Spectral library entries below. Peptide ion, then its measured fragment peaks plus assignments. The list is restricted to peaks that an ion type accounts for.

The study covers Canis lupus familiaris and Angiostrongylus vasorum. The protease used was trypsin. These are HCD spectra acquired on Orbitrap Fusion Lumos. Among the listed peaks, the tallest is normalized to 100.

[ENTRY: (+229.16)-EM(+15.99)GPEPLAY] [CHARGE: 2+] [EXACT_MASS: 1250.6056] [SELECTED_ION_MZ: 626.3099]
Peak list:
136.075; 11 "immonium Y" | 182.080; 32 "y1" | 183.149; 40 "internal PL-CO" | 211.143; 20 "internal PL" | 227.102; 9 "internal PE"
230.170; 16 "cleaved tag" | 253.117; 11 "y2" | 282.181; 11 "internal PLA" | 284.124; 4 "internal GPE" | 324.155; 7 "internal PEP"
331.217; 6 "a1" | 359.212; 9 "b1" | 442.250; 4 "b2-CH4SO" | 463.253; 5 "y4" | 499.270; 7 "b3-CH4SO"
506.247; 13 "b2" | 535.275; 3 "a3" | 545.257; 5 "b3-H2O" | 563.269; 68 "b3" | 725.365; 30 "b5-CH4SO"
761.368; 16 "a5" | 789.364; 100 "b5" | 935.500; 8 "b7-CH4SO" | 971.506; 9 "a7" | 999.500; 11 "b7"
1006.538; 3 "b8-CH4SO"
Match confidence: 99%

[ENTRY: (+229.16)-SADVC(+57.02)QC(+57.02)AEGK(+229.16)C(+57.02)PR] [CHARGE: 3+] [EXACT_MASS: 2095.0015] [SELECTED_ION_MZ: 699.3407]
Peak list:
133.043; 19 "immonium C(cam)" | 175.118; 17 "y1" | 230.169; 54 "cleaved tag" | 255.145; 10 "y2-NH3" | 272.171; 21 "y2"
289.096; 8 "internal C(+57.02)Q" | 289.206; 9 "a1" | 317.202; 12 "b1" | 388.238; 14 "b2" | 423.743; 34 "y5++"
503.265; 100 "b3" | 523.783; 10 "y7++" | 602.334; 56 "b4" | 693.337; 21 "prec-H2O+++" | 747.845; 13 "y10++"
762.364; 28 "b5" | 797.378; 60 "y11++" | 829.453; 11 "y5-NH3" | 832.910; 18 "b11++" | 846.478; 24 "y5"
854.894; 11 "y12++" | 890.416; 37 "b6" | 958.497; 9 "y6-NH3" | 975.525; 13 "y6" | 1029.533; 12 "y7-NH3"
1046.557; 15 "y7" | 1050.450; 9 "b7" | 1189.563; 15 "y8-NH3" | 1206.591; 27 "y8" | 1250.530; 16 "b9"
1334.652; 10 "y9" | 1494.684; 13 "y10"
Match confidence: 99%

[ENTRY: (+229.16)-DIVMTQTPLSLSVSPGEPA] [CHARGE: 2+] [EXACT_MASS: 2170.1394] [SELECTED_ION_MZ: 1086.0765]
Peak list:
155.081; 24 "internal PG" | 157.097; 6 "internal SP-CO" | 183.149; 17 "internal PL-CO" | 185.092; 11 "internal SP" | 187.107; 100 "y2"
211.144; 10 "internal PL" | 212.103; 6 "internal TQ-H2O" | 224.102; 7 "internal SPG-H2O" | 230.113; 5 "internal TQ" | 230.170; 15 "cleaved tag"
242.113; 17 "internal SPG" | 256.129; 12 "internal SVS-H2O" | 274.139; 5 "internal SVS" | 280.165; 24 "internal PLS-H2O" | 284.124; 56 "internal PGE"
288.155; 4 "internal SLS" | 298.140; 5 "y3-H2O" | 298.176; 14 "internal PLS" | 345.197; 27 "b1" | 361.154; 4 "internal MTQ"
371.156; 30 "internal SPGE" | 411.259; 4 "internal PLSL" | 430.286; 18 "a2" | 452.212; 8 "y5-H2O" | 458.281; 46 "b2"
470.224; 23 "y5" | 498.291; 5 "internal PLSLS" | 529.354; 7 "a3" | 557.349; 64 "b3" | 660.392; 7 "a4"
688.389; 71 "b4" | 771.426; 21 "b5-H2O" | 789.437; 45 "b5" | 889.500; 15 "a6" | 899.485; 19 "b6-H2O"
917.495; 69 "b6" | 990.549; 15 "a7" | 1000.532; 26 "b7-H2O" | 1018.543; 97 "b7" | 1228.679; 11 "b9"
1297.698; 9 "b10-H2O" | 1315.717; 7 "b10" | 1410.784; 5 "b11-H2O" | 1428.785; 4 "b11" | 1515.825; 5 "b12"
Match confidence: 99%

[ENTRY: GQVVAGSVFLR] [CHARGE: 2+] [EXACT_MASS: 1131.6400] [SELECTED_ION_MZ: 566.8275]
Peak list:
120.080; 1 "immonium F" | 158.092; 5 "a2" | 169.060; 27 "b2-NH3" | 171.112; 2 "internal VA" | 171.149; 8 "internal VV-CO"
175.118; 16 "y1" | 186.087; 100 "b2" | 199.143; 5 "internal VV" | 216.097; 2 "internal AGS" | 226.118; 4 "internal GSV-H2O"
228.134; 1 "internal QV" | 233.164; 3 "internal FL-CO" | 244.128; 3 "internal GSV" | 247.143; 1 "internal VF" | 257.160; 1 "a3"
261.159; 4 "internal FL" | 268.128; 3 "b3-NH3" | 271.176; 5 "y2-NH3" | 285.155; 27 "b3" | 288.202; 2 "y2"
315.165; 4 "internal VAGS" | 334.175; 1 "internal SVF" | 356.228; 1 "a4" | 384.223; 1 "b4" | 391.196; 2 "internal GSVF"
418.244; 9 "y3-NH3" | 435.270; 5 "y3" | 534.339; 3 "y4" | 621.370; 5 "y5" | 661.364; 2 "y6-NH3"
678.392; 43 "y6" | 731.418; 3 "y7-H2O" | 732.403; 1 "y7-NH3" | 749.429; 87 "y7" | 830.486; 3 "y8-H2O"
831.472; 2 "y8-NH3" | 848.497; 78 "y8" | 947.565; 38 "y9"
Match confidence: 99%

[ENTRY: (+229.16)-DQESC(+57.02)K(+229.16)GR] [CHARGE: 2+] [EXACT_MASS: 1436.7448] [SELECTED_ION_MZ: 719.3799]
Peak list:
175.119; 6 "y1" | 230.169; 21 "cleaved tag" | 345.196; 20 "b1" | 418.733; 6 "y5++" | 473.255; 4 "b2"
538.279; 5 "y7-H2O++" | 538.768; 9 "y7-NH3++" | 547.283; 44 "y7++" | 574.302; 5 "a3" | 602.296; 11 "b3"
603.812; 5 "b6++" | 689.324; 4 "b4" | 710.373; 22 "prec-H2O++" | 710.864; 100 "prec-NH3++" | 836.457; 11 "y5"
965.501; 8 "y6" | 1076.532; 8 "y7-NH3" | 1093.560; 34 "y7"
Match confidence: 98%